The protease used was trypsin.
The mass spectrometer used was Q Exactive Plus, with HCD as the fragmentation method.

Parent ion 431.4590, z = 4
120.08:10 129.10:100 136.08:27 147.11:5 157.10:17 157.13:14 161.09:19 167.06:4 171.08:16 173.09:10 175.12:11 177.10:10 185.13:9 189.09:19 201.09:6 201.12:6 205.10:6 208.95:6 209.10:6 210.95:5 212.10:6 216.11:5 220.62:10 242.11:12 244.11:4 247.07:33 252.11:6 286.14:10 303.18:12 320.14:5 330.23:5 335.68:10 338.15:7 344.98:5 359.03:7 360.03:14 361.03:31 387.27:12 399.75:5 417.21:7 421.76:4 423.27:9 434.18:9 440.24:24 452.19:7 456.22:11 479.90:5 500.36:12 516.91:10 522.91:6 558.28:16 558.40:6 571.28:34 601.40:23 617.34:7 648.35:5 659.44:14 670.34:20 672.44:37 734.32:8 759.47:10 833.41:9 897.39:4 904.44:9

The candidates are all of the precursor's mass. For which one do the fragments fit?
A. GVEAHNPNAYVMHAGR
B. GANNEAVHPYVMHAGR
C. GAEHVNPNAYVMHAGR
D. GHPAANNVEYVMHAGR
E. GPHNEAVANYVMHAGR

The answer is GVEAHNPNAYVMHAGR, option A. Ion types: b and y; matched: 17 for A, 12 for B, 13 for C, 11 for D and 11 for E.

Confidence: firm
Peaks accounted for:
  129.10 a2
  571.28 y5
  136.08 Imm-Y
  440.24 y4
  670.34 y6
  157.10 b2
  558.28 y10++
  303.18 y3
  456.22 y12+++
  175.12 y1
  516.91 b15+++
  173.09 int. EA-CO
  220.62 y4++
  286.14 b3
  335.68 y6++
  833.41 y7
  904.44 y8
  417.21 y7++
  338.15 int. EAH
  452.19 int. EAHN
  252.11 int. HN
  522.91 y14+++
  209.10 int. AH
  212.10 int. NP
  201.09 int. EA
  479.90 y13+++
  320.14 int. EAH-H2O
Likely interfering peptide: TSATIIVR [z=2] - b2 189.09, y3 387.27, y4 500.36, y5 601.40, y6 672.44, y7 759.47